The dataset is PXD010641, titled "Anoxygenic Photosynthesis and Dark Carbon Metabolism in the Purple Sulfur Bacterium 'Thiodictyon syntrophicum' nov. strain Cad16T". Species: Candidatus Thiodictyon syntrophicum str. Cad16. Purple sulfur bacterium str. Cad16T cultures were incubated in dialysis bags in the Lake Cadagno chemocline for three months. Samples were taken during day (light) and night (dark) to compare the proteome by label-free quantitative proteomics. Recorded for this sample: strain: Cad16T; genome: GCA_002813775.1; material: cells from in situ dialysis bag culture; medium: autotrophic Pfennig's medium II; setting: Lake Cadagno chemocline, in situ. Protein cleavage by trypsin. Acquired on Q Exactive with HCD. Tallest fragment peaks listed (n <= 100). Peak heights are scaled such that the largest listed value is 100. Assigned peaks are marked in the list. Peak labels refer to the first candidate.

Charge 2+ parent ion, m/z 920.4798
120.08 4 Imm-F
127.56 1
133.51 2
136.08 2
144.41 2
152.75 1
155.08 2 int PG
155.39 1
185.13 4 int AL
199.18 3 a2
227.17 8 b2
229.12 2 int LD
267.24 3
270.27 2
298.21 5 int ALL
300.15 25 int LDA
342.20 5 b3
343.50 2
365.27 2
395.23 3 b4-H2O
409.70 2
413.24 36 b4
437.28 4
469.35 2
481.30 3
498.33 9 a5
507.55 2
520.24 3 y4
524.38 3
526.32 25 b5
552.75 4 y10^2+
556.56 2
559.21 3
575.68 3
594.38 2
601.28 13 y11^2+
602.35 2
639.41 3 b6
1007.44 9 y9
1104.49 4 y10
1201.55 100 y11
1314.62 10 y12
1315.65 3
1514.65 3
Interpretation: ILDALLPPPGGFEEESR
ID confidence: secure
Explained intensity: 84%; Bond coverage: 8 of 16; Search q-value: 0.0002; From protein: ATP-dependent protease ATPase subunit HslU (hslU, A0A2K8U7Q3); Protein's organism: Candidatus Thiodictyon; Residues the ladder does not order: P9-E13, E14-R17